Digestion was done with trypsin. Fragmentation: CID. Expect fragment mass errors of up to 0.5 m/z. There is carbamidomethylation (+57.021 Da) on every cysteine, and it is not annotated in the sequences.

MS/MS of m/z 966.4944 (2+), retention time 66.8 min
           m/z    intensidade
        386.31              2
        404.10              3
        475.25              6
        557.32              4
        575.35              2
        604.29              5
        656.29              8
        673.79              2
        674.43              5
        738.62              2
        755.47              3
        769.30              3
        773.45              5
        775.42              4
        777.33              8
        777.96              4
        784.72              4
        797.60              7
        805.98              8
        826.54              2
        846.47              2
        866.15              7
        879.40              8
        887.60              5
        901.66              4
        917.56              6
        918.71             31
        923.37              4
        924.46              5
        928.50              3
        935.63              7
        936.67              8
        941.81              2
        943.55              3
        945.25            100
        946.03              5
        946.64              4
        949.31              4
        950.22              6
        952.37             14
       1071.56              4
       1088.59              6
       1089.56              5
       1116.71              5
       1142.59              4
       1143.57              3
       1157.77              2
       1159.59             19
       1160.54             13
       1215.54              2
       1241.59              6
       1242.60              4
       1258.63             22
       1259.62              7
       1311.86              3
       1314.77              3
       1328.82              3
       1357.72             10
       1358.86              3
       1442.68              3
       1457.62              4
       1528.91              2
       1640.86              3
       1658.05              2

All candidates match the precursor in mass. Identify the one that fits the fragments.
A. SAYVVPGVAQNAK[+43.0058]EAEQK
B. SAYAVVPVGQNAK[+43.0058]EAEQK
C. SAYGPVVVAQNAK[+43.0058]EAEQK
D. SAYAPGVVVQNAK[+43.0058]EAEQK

Option: C; peptide: SAYGPVVVAQNAK[+43.0058]EAEQK.

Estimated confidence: fairly high
Fragment assignments: 404.10 is y3+, 475.25 is y4+, 604.29 is y5+, 775.42 is y6+, 846.47 is y7+, 1088.59 is y9+, 1159.59 is y10+, 1258.63 is y11+, 1357.72 is y12+, 777.33 is y14++, 805.98 is y15++, 887.60 is y16++, 575.35 is b6+, 674.43 is b7+, 773.45 is b8+, 1328.82 is b13+, 1457.62 is b14+, 1528.91 is b15+, 386.31 is y3-H2O+, 943.55 is y8-NH3+, 1071.56 is y9-NH3+, 1142.59 is y10-NH3+, 1241.59 is y11-NH3+, 557.32 is b6-H2O+, 656.29 is b7-H2O+, 755.47 is b8-H2O+, 826.54 is b9-H2O+, 1640.86 is b16-NH3+, 1089.56 is y9+ isotope, 1143.57 is y10-NH3+ isotope, 1160.54 is y10+ isotope, 1242.60 is y11-NH3+ isotope, 1259.62 is y11+ isotope, 1358.86 is y12+ isotope